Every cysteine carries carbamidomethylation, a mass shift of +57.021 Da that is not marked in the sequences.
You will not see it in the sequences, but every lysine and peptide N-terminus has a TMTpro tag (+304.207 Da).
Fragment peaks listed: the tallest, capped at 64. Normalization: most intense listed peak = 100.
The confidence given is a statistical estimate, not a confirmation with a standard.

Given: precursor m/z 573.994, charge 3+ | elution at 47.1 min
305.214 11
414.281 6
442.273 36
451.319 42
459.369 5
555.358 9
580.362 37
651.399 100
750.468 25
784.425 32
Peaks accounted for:
451.319	y1
580.362	y2
651.399	y3
750.468	y4
442.273	b1
555.358	b2
784.425	b4
414.281	a1
305.214	whole tag
Possible sequences: {"HINDWVAEK": 0.99}
Mods: only the fixed ones
Elemental formula: C66[13C]14H124N16[15N]4O21
Theoretical neutral mass: 1718.9601 Da
Share of listed intensity explained: 98%
Bonds covered: 7 of 8
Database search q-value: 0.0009
Taxon: Homo sapiens
Precursor neutral mass: 1718.960 Da
Order not fixed by the main ion series: N3-D4

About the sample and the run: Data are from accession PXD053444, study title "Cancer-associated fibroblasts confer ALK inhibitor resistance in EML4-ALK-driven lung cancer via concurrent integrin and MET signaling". The sample under study is from Homo sapiens. Sample conditions: run type: fraction series; extract: whole proteome (no phospho-enrichment); tmt channels: vehicle (DMSO) or ALK inhibitor (AL1), monoculture or coculture with fibroblasts, 4 replicates each; fraction: 16. Protein cleavage by trypsin. Acquisition was done on Q Exactive.